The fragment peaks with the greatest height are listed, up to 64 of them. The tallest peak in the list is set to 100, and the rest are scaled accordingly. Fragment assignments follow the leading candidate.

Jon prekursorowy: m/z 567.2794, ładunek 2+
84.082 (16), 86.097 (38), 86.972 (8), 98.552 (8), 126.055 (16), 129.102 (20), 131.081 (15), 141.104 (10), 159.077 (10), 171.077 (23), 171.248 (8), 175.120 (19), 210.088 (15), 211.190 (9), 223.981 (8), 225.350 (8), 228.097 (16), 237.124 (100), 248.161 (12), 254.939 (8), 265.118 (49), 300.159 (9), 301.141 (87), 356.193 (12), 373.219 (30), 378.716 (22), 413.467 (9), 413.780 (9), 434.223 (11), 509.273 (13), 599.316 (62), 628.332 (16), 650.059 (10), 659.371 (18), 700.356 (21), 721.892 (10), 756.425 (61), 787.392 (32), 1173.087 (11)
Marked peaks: 599.32 is y5; 787.39 is y7; 373.22 is y3; 700.36 is y6; 175.12 is y1; 228.10 is b3-H2O; 131.08 is a2; 356.19 is y3-NH3; 159.08 is b2; 300.16 is y5++
ID: ASSTSTPEPTR (confidence 99%)
Theoretical neutral mass: 1132.5360 Da; Matched intensity: 26%; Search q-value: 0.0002; Taxon: Homo sapiens; Observed mass: 1132.544 Da; Order not fixed by the main ion series: A1-S2, S3-T4, P7-E8, P9-T10

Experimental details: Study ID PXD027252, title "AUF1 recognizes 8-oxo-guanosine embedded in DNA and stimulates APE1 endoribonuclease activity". Source species: Homo sapiens. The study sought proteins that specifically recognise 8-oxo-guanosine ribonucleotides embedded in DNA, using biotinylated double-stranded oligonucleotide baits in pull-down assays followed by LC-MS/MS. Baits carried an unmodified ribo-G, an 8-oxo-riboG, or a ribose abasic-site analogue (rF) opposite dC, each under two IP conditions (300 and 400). Proteolysis: trypsin. Acquisition details: instrument Q Exactive, fragmentation HCD.